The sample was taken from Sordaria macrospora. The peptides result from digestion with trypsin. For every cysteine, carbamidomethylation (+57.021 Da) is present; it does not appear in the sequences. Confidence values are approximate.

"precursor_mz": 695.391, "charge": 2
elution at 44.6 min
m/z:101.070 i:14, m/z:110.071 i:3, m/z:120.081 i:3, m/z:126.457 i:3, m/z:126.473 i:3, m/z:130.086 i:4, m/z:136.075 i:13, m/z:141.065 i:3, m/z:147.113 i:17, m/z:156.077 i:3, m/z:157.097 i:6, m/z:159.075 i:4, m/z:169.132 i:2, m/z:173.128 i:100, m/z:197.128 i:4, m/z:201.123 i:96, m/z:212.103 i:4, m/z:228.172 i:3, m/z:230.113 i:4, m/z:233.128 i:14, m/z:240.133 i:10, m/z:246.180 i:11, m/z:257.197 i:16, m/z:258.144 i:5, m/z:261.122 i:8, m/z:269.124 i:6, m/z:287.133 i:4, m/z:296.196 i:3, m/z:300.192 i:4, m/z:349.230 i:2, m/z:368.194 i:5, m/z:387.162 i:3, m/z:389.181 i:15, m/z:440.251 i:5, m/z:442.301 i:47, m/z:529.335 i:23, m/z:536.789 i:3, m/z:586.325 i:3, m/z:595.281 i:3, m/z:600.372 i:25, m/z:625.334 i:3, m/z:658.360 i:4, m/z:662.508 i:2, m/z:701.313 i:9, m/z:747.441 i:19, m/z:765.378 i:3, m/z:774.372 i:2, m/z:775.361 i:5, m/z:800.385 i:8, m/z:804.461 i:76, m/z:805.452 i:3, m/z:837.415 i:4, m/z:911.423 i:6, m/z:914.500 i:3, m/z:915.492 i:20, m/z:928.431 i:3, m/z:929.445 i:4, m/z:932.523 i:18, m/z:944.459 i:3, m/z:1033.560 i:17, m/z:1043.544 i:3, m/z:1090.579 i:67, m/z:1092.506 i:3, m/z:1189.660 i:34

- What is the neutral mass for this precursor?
  It comes to 1388.767 Da, via (m/z − 1.00728) × 2.

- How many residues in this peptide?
  14 amino acid residues.

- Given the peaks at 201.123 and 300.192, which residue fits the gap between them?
  Delta = 99.069; match: valine (V) (residue mass 99.068).

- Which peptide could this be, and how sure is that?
  1. TVVGTQGFASPVVK	confident

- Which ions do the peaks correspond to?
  {"y1": 147.113, "y2": 246.180, "y4": 442.301, "y5": 529.335, "y6": 600.372, "y7": 747.441, "y8": 804.461, "y9": 932.523, "y10": 1033.560, "y11": 1090.579, "y12": 1189.660, "b2": 201.123, "b3": 300.192, "b6": 586.325, "y1-NH3": 130.086, "y2-H2O": 228.172, "y9-H2O": 914.500, "y9-NH3": 915.492, "y11-H2O 2+": 536.789, "b5-H2O": 440.251, "b7-H2O": 625.334, "a2": 173.128, "internal GT-H2O": 141.065, "internal VG": 157.097, "internal GT": 159.075, "internal PV-CO": 169.132, "internal PV": 197.128, "internal TQ-H2O": 212.103, "internal TQ": 230.113, "internal VGT-H2O": 240.133, "internal VGT": 258.144, "internal GTQ-H2O": 269.124, "internal GTQ": 287.133, "internal PVV": 296.196, "Imm-Q": 101.070, "Imm-F": 120.081}

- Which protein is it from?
  Gfo/Idh/MocA-like oxidoreductase N-terminal domain-containing protein (SMACR_03899, A0A8S8ZQ12), residues 139 to 152.

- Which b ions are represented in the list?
  b2, b3 and b6.

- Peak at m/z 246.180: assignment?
  Assignment for m/z 246.180: y2, i.e. the last 2 residues (VK), charge 1+.

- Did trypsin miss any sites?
  Zero missed sites.